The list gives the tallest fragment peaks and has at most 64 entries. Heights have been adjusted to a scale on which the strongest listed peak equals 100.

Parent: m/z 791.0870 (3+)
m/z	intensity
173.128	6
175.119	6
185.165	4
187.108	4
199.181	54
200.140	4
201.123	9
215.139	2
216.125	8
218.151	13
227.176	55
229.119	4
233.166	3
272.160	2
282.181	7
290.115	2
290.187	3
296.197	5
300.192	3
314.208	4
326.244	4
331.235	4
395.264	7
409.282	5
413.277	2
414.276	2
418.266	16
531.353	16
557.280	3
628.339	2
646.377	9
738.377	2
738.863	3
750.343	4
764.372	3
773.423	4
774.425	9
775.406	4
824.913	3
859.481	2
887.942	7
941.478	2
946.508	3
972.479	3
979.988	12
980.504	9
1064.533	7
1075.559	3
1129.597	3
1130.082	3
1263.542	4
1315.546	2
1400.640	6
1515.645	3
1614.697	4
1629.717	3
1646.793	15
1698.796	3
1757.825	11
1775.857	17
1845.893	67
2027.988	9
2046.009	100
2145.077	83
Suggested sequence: LLVSLAQGNRDESENVDISIAK - firm
Modified residues: none; Theoretical neutral mass: 2370.2391 Da; Precursor mass error: +0.0 ppm; Cleavages seen: 15 of 21; Source protein: Annexin (anxa11a, B8A4V2); Taxon: Danio rerio
Peak assignments: 187.108 is internal VS; 199.181 is a2; 200.140 is y2-H2O; 201.123 is y2-NH3; 218.151 is y2; 227.176 is b2; 229.119 is internal DI; 272.160 is internal SLA; 282.181 is internal LVS-H2O; 300.192 is internal LVS; 314.208 is y3-NH3; 326.244 is b3; 331.235 is y3; 395.264 is b4-H2O; 413.277 is b4; 418.266 is y4; 531.353 is y5; 646.377 is y6; 738.377 is y13²⁺; 859.481 is y8; 887.942 is y16²⁺; 979.988 is y18²⁺; 1064.533 is y20-NH3²⁺; 1075.559 is y10; 1129.597 is y21²⁺; 1646.793 is y15; 1757.825 is y16-NH3; 1845.893 is y17; 2027.988 is y19-H2O; 2046.009 is y19; 2145.077 is y20

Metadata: The sample material stems from Danio rerio. enzyme=trypsin. For these measurements the instrument was Q Exactive HF. Processing: isotope clusters collapsed and converted to charge 1; other peaks left as measured.